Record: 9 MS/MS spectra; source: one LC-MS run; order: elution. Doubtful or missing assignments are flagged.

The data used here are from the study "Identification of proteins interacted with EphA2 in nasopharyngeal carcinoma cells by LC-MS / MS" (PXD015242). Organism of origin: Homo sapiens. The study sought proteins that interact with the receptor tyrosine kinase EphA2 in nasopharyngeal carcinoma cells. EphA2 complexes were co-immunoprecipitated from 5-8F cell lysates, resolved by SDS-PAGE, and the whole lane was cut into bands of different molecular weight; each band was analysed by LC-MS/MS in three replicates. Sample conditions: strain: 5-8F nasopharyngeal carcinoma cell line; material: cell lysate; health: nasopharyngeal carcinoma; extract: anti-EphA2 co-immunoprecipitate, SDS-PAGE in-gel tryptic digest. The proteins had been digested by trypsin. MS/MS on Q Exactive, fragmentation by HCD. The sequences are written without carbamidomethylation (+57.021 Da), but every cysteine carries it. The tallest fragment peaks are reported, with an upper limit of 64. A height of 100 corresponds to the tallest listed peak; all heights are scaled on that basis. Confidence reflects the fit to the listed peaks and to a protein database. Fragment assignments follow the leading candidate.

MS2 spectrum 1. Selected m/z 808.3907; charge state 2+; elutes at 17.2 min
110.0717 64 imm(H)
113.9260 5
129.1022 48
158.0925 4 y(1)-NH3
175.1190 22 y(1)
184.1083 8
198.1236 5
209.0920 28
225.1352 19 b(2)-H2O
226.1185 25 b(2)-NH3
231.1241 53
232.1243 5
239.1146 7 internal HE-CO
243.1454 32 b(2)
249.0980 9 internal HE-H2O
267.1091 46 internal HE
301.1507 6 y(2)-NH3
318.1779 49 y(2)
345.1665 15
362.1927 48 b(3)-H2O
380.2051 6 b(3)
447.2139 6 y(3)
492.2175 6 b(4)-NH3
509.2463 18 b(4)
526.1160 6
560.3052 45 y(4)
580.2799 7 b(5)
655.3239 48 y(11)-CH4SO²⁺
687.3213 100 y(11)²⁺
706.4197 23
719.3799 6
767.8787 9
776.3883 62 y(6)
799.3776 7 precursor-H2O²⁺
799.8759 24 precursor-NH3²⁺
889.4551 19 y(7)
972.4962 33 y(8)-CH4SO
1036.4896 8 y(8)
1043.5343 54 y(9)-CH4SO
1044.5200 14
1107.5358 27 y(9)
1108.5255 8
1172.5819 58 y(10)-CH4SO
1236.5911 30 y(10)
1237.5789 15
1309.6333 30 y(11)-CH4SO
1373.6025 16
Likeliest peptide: NKHEAM[Oxidation]ITDLEE[Methyl]R (0.85); alternatively none of these (0.15)
Elemental formula: C66H110N20O25S; Monoisotopic mass: 1614.7672 Da; Residues whose order the peaks leave open: N1-K2, T8-D9

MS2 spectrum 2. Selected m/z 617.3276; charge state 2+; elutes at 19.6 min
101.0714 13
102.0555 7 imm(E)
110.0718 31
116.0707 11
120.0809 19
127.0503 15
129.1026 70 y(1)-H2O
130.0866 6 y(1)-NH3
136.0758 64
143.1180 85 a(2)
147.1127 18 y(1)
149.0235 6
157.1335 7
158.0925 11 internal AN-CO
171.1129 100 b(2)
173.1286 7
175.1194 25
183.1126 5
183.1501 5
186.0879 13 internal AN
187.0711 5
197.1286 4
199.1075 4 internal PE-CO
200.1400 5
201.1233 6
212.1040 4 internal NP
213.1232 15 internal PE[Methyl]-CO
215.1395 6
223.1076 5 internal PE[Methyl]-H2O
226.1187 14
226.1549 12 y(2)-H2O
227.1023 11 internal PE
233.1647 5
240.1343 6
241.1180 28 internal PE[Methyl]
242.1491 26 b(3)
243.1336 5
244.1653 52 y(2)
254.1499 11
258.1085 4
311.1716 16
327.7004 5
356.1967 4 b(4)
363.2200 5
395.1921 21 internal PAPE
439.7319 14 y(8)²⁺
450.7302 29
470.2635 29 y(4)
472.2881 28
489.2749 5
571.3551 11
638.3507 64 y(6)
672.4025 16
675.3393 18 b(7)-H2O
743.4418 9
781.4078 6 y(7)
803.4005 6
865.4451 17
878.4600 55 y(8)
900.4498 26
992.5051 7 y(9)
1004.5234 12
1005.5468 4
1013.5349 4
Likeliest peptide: GLANPE[Methyl]PAPEPK (0.90)
Elemental formula: C55H88N14O18; Monoisotopic mass: 1232.6401 Da; Residues whose order the peaks leave open: G1-L2, P7-A8, P9-E10

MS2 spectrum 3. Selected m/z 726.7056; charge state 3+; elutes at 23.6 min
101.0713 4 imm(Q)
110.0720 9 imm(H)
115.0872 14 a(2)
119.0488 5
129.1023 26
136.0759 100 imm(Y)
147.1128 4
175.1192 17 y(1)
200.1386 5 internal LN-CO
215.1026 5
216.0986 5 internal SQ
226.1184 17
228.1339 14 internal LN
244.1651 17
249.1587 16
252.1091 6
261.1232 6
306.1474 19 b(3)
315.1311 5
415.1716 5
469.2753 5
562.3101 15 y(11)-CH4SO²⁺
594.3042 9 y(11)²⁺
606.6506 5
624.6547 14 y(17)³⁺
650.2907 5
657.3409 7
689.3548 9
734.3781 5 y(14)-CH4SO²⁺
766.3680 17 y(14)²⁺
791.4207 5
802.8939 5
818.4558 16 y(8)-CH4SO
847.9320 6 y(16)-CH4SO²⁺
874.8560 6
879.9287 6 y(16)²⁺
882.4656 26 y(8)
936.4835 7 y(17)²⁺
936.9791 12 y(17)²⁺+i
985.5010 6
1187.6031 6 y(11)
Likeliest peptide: AAYLNLSQEPAHPAM[Oxidation]ALHAR isolated at M+1 (0.85); alternatively none of these (0.15)
Elemental formula: C95H149N29O28S; Monoisotopic mass: 2176.0848 Da; Residues whose order the peaks leave open: A1-Y3, N5-L6, S7-E9, P10-H12, P13-A19

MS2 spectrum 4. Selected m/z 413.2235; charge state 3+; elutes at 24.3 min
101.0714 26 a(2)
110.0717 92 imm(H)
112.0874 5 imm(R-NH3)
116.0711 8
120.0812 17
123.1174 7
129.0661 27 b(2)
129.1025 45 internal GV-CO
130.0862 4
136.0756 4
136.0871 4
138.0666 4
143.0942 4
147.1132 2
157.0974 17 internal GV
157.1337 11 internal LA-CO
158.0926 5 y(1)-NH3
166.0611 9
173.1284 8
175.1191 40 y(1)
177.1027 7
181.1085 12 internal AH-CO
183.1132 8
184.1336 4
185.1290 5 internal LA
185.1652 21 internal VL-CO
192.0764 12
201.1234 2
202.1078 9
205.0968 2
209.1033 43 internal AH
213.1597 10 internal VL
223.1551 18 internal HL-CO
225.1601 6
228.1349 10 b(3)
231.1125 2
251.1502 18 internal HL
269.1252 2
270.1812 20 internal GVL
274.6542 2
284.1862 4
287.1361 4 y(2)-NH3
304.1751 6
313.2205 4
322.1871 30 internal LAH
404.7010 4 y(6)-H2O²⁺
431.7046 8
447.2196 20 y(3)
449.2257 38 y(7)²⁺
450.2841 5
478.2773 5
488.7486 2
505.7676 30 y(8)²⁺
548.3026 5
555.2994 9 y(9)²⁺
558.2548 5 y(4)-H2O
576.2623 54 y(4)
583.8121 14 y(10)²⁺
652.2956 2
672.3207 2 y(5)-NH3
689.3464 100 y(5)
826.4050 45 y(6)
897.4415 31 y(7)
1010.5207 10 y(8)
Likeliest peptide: AGVLAHLEE[Methyl]ER (0.75); alternatively AGVLAHLEEE[Methyl]R (0.10)
The site of the modification is ambiguous.

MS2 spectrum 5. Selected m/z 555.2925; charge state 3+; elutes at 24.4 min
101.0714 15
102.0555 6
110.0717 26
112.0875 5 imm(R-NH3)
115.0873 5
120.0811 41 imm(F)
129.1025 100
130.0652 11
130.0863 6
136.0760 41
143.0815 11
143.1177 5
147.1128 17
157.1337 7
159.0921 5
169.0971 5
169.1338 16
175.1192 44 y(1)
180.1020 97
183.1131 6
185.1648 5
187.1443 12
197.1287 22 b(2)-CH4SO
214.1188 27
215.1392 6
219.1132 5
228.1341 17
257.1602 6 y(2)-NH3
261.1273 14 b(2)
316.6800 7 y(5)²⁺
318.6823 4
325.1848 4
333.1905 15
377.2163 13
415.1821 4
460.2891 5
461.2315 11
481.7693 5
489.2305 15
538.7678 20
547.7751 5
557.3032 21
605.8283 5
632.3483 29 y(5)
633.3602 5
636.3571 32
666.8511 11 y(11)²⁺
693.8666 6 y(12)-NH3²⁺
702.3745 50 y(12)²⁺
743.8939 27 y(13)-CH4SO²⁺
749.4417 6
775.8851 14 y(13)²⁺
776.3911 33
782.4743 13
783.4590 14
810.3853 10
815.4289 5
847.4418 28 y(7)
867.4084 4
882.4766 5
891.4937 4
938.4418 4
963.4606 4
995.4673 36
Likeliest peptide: LM[Oxidation]ATLRN[Deamidated]TNPNFVR (0.70); alternatively LM[Oxidation]ATLRNTN[Deamidated]PNFVR (0.05); alternatively none of these (0.25)
The site of the modification is ambiguous.

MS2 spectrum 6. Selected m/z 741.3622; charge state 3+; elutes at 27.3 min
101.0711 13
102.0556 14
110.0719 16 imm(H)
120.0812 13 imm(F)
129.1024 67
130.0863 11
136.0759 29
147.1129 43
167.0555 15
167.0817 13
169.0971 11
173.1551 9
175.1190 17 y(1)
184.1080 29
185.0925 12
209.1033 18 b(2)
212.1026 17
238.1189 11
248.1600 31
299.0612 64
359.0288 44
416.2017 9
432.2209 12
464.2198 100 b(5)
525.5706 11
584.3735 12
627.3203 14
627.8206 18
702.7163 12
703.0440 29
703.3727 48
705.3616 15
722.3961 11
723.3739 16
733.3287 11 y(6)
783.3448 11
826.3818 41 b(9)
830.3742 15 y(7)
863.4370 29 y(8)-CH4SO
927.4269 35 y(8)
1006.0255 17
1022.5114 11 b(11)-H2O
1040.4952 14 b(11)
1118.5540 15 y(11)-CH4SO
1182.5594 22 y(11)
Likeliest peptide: AHASPFSGALTPSAPPGPE[Methyl]M[Oxidation]NR (0.35); alternatively none of these (0.65)

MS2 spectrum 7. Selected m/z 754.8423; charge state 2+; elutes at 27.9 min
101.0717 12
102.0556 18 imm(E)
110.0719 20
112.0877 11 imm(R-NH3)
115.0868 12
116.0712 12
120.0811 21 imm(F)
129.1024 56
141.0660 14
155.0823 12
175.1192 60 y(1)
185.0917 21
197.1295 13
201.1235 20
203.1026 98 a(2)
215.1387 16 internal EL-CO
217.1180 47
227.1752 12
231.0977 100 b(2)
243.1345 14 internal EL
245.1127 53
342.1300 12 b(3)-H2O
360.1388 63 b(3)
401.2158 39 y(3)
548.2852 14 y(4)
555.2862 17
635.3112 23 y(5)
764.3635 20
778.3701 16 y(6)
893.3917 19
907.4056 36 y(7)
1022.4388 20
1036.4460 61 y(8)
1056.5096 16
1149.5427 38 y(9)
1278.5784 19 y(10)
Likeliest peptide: TEELEEE[Methyl]SFPER (0.45); alternatively TEELEE[Methyl]ESFPER (0.30); alternatively TEELE[Methyl]EESFPER (0.10)
The site of the modification is ambiguous.

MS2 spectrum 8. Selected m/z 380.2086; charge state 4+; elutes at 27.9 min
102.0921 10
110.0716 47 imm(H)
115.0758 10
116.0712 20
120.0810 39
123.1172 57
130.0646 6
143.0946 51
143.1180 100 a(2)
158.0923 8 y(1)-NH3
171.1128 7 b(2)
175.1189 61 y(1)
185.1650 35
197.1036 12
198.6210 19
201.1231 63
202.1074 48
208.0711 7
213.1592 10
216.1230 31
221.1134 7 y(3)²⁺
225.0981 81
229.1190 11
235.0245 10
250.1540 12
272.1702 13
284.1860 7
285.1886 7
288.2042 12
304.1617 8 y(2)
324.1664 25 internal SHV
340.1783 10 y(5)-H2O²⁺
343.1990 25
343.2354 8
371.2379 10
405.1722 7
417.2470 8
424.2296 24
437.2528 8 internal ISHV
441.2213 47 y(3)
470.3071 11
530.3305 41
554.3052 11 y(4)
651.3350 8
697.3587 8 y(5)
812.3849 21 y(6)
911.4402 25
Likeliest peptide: GISHVIVDE[Methyl]IHER (0.80); alternatively GISHVIVD[Methyl]EIHER (0.05)
The site of the modification is ambiguous.

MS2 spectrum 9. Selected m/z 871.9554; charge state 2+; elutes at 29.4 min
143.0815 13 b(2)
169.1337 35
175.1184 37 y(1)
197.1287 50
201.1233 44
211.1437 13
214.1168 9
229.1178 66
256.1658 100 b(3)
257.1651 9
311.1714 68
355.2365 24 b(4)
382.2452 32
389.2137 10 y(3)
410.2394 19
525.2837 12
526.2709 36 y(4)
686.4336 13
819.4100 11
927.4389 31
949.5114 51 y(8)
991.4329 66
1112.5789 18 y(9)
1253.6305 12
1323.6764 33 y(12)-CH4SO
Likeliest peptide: AALVAGM[Oxidation]YPNLVHVDR isolated at M+1 (0.99)
Elemental formula: C77H124N22O22S; Monoisotopic mass: 1740.8981 Da; Residues whose order the peaks leave open: A5-M7, P9-V12, V14-D15